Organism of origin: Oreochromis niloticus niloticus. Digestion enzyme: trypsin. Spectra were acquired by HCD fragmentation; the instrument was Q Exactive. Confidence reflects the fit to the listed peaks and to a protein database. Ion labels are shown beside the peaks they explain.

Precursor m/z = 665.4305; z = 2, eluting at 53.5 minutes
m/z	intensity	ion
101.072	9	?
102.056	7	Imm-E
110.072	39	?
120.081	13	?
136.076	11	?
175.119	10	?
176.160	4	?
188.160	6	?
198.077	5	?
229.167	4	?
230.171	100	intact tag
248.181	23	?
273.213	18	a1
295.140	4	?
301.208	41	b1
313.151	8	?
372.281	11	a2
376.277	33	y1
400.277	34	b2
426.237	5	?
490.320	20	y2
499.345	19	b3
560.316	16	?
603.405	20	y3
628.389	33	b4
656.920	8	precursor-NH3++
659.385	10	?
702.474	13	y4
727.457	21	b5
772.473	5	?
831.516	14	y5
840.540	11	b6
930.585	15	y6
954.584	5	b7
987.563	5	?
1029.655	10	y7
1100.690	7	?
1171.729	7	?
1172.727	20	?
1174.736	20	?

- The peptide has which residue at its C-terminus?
  The residue is lysine (K).

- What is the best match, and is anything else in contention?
  #1 [TMT6plex]-AVVEVLNK[TMT6plex]	firm, 99%

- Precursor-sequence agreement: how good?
  Computed m/z 665.4289, giving +2.3 ppm error.